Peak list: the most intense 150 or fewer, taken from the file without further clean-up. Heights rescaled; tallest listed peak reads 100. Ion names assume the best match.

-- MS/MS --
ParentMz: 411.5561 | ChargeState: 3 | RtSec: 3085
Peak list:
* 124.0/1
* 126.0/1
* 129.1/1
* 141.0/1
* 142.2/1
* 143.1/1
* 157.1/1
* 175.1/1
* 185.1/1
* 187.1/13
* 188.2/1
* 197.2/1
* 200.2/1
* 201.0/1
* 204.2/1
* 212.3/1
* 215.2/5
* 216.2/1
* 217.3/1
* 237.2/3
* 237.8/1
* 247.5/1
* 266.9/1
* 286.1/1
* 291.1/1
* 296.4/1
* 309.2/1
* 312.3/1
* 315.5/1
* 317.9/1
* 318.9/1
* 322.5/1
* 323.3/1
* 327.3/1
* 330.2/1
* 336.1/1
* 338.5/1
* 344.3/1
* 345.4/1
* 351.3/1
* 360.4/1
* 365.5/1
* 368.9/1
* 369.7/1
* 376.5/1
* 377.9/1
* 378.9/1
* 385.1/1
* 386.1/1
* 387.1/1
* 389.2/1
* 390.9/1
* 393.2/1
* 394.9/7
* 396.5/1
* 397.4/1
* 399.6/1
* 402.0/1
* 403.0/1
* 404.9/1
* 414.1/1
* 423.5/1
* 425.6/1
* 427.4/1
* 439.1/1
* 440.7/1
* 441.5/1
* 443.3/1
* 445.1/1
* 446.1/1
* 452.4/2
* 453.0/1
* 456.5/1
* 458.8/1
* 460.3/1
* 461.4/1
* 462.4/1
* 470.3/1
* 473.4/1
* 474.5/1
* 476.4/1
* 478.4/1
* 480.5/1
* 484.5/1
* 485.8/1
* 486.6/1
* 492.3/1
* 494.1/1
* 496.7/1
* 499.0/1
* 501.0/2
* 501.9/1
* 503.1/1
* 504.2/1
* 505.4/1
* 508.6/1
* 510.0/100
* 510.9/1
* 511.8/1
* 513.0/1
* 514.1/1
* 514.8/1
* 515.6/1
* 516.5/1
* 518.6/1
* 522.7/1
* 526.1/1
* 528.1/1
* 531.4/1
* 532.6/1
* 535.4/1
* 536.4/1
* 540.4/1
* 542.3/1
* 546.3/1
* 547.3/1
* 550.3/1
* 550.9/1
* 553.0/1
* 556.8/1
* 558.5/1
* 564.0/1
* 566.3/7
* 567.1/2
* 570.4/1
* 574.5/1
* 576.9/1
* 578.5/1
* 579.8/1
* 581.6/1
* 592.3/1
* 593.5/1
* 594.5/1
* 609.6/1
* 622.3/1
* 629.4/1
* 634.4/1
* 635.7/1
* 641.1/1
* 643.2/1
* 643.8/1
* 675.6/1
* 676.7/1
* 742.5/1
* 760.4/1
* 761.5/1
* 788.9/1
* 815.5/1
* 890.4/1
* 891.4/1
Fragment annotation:
a2 or y2-NH3: 187.1
b2: 215.2
y4 2+: 237.2
y7 2+: 394.9
y8 2+: 452.4
y9 2+: 510.0
y10 2+: 566.3
Peptide matches:
#1 TLDDLSDIRGK	toss-up, 50%
#2 TLDDLSDLRGK	toss-up, 50%
Mass alone cannot separate the I and L versions.
Measured neutral mass: 1231.646 Da

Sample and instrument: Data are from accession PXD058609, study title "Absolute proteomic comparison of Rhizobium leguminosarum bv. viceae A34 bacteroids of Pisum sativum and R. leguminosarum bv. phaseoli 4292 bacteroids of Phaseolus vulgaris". Sample conditions: material: root nodule bacteroids. The digest was prepared with trypsin. MS instrument: LTQ Orbitrap | fragmentation: CID. Expect fragment mass errors of up to 0.5 m/z.